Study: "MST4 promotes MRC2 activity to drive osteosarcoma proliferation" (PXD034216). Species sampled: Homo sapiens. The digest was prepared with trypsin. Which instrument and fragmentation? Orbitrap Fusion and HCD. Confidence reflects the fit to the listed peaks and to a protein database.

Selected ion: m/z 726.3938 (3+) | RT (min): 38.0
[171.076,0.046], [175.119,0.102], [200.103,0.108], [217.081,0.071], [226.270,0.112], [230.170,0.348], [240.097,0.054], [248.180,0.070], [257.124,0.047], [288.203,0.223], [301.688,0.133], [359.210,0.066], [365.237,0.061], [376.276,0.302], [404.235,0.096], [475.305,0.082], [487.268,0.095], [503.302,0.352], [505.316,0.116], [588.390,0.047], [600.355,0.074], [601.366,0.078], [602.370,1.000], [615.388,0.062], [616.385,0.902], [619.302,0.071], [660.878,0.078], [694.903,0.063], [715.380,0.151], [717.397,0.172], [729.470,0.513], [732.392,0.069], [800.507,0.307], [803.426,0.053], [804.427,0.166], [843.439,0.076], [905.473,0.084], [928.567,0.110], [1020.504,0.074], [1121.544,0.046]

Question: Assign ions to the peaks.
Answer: [(376.276, "y1 +K[TMT6plex]"), (505.316, "y2 +E"), (602.370, "y3 +P"), (301.688, "y3++"), (717.397, "y4 +D"), (804.427, "y5 +S"), (905.473, "y6 +T"), (1020.504, "y7 +D"), (1121.544, "y8 +T"), (404.235, "b2 +[TMT6plex]-SS"), (503.302, "b3 +V"), (616.385, "b4 +L"), (729.470, "b5 +I"), (800.507, "b6 +A"), (928.567, "b7 +Q"), (475.305, "a3"), (588.390, "a4"), (200.103, "internal-AQ"), (217.081, "internal-TD"), (257.124, "internal-QQ"), (230.170, "intact tag")]

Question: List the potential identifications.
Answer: [TMT6plex]-SSVLIAQQTDTSDPEK[TMT6plex]
Match confidence: almost certain, 99%

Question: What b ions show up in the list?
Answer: b2, b3, b4, b5, b6 and b7.

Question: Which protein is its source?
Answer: Ran GTPase-activating protein 1 (RANGAP1, P46060), residues 453 to 468.